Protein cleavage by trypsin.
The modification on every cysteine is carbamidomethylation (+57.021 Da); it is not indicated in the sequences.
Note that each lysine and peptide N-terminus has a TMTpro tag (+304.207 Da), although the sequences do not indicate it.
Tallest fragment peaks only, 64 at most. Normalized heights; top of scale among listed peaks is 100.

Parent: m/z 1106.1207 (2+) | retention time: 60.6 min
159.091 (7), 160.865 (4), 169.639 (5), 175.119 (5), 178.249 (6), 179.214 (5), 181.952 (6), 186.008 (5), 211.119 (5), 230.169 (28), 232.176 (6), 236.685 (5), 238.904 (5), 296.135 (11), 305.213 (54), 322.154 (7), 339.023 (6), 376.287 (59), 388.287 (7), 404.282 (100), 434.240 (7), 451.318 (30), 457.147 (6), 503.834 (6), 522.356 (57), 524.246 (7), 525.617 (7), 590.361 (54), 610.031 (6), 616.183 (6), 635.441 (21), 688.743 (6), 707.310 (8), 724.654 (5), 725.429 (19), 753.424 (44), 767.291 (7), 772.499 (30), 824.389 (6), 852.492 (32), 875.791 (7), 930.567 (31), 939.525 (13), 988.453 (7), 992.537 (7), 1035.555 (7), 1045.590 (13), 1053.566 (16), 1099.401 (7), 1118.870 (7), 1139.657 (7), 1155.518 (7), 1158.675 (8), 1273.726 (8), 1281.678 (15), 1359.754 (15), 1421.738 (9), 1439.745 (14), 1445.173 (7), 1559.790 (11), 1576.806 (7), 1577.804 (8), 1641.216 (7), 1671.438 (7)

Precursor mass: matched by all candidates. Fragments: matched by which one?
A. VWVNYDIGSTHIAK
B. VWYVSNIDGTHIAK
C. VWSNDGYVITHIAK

B, VWYVSNIDGTHIAK. Matched ions (b and y): 8 for A, 17 for B and 8 for C.

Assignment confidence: 0.99
Peak assignments:
159.091: immonium W
296.135: GTH internal
305.213: tag ion
376.287: a1
404.282: b1
451.318: y1
522.356: y2
590.361: b2
635.441: y3
725.429: a3
753.424: b3
772.499: y4
852.492: b4
930.567: y6
939.525: b5
1035.555: b6-H2O
1045.590: y7
1053.566: b6
1158.675: y8
1281.678: b8
1359.754: y10
1421.738: b10-H2O
1439.745: b10
1559.790: b11-NH3
1576.806: b11
1577.804: b11 M+1